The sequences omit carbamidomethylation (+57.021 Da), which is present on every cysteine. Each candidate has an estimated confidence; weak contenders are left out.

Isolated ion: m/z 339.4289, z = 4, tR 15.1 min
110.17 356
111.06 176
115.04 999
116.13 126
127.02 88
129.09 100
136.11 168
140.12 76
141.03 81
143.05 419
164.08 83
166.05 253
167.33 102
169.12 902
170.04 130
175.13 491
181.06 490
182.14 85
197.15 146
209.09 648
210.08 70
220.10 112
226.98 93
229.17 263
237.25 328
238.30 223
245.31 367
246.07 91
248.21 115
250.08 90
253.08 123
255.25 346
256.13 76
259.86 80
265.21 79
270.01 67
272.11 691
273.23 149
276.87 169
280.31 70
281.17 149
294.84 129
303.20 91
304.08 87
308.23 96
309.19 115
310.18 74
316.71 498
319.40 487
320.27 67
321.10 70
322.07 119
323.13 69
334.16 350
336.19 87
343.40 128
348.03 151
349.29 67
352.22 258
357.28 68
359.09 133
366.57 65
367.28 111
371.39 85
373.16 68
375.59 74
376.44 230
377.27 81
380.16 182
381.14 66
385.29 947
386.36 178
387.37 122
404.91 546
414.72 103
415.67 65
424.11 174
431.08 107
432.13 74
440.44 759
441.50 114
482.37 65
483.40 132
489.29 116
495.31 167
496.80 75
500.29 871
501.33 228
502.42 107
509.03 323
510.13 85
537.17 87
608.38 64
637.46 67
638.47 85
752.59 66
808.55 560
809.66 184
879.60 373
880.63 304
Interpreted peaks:
110.17,imm H
115.04,a2
143.05,b2
175.13,y1
272.11,y2
319.40,y5 2+
367.28,y3-H2O or y7-H2O 2+
376.44,y7 2+
385.29,y3
386.36,y3 isotope
404.91,y8 2+
440.44,y9 2+
482.37,y4-H2O
500.29,y4
501.33,y4 isotope
509.03,y10 2+
637.46,y5
808.55,y8
809.66,y8 isotope
879.60,y9
Possible peptides: {"AAPVHAGGGHDLPR": 0.99}
Mods: none; Molecular formula: C58H91N21O17; Mass error: -2.7 ppm; Bonds covered: 10 of 13; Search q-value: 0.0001; Protein match: Transcriptional regulator PpsR (ppsR, A0A1S1P639); Position in protein: 397-410; Organism: Methylorubrum extorquens; Stretches of unproven order: P3-V4

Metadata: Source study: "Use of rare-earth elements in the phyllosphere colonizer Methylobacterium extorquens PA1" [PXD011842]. The sample was sourced from Methylorubrum extorquens PA1. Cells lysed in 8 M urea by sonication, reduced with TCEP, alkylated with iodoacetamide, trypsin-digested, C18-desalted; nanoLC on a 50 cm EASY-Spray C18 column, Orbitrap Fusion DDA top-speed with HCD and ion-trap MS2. Experimental condition: strain: PA1; material: bacterial cells. The peptides result from digestion with trypsin. Acquired on Orbitrap Fusion with HCD. Low-resolution MS/MS; allow 0.5 m/z on fragment masses.